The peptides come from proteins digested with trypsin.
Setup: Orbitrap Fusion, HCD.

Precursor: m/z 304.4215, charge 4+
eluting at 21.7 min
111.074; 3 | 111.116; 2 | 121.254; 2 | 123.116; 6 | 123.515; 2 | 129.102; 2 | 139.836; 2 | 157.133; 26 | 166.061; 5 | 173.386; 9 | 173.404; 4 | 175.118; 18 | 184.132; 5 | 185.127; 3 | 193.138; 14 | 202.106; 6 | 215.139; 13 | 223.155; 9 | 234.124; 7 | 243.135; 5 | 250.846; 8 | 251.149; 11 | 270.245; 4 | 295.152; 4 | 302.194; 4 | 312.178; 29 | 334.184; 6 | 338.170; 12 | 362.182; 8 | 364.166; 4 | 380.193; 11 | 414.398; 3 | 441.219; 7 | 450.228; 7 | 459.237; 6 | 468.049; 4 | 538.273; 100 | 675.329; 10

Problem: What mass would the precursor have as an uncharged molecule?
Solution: The neutral mass is 1213.657 Da, from (m/z − 1.00728) × 4.

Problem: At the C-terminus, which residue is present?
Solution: R = arginine.

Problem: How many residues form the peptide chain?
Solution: Peptide length = 10 residues.

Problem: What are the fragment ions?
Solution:
175.118 → y1 +R
312.178 → y2 +H
441.219 → y3 +E
538.273 → y4 +P
675.329 → y5 +H
338.170 → y5^2
459.237 → y7^2 +EL
185.127 → b2 +AI
295.152 → y2-NH3
450.228 → y7-H2O^2
157.133 → a2
215.139 → internal IE-CO
223.155 → internal LH-CO
243.135 → internal IE
251.149 → internal LH
362.182 → internal ELH-H2O
380.193 → internal ELH

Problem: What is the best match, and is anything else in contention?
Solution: AIIELHPEHR
Probability: 0.99
Other candidates: nothing close

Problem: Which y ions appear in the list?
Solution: y1, y2, y3, y4, y5 and y7.

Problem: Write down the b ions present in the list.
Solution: b2.